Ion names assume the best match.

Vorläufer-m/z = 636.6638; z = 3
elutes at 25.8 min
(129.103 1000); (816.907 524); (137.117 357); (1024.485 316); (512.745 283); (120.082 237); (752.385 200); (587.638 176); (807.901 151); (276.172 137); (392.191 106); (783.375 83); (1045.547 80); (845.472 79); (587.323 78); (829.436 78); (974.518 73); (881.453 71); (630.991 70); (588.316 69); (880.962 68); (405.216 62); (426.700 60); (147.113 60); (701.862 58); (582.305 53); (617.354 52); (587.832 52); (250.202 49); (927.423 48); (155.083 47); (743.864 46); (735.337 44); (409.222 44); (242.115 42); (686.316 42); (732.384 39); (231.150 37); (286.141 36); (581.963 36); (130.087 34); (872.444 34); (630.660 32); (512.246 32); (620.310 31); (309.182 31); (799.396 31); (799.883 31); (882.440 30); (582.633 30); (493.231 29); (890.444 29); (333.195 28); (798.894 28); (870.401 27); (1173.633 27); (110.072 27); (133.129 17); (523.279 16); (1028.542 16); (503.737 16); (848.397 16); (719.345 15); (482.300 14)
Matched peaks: 129.103 y1-H2O, 816.907 y13++, 120.082 imm F, 752.385 y12++, 587.638 y14+++, 807.901 y13-H2O++, 276.172 b2, 1045.547 y8, 845.472 y6, 587.323 y9++, 974.518 y7, 630.991 precursor-NH3+++, 880.962 y14++, 405.216 b3, 147.113 y1, 701.862 y11++, 617.354 y4, 743.864 y12-NH3++, 735.337 b6, 732.384 y5, 130.087 y1-NH3, 872.444 y14-NH3++, 630.660 precursor-H2O+++, 620.310 b5, 309.182 y4++, 333.195 y2, 1173.633 y9, 523.279 y8++
Likeliest peptide: FKETNDKAELDRQWK - 99%
Share of listed intensity explained: 60%

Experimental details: The sample material stems from Homo sapiens. Experimental condition: extract: whole proteome; method: triplex SILAC (light/medium/heavy), basic reversed-phase fractionation, Q Exactive; silac mix: light DMSO, medium lenalidomide 1 uM, heavy lenalidomide 10 uM; fraction: 18. Protein cleavage by trypsin. These are HCD spectra.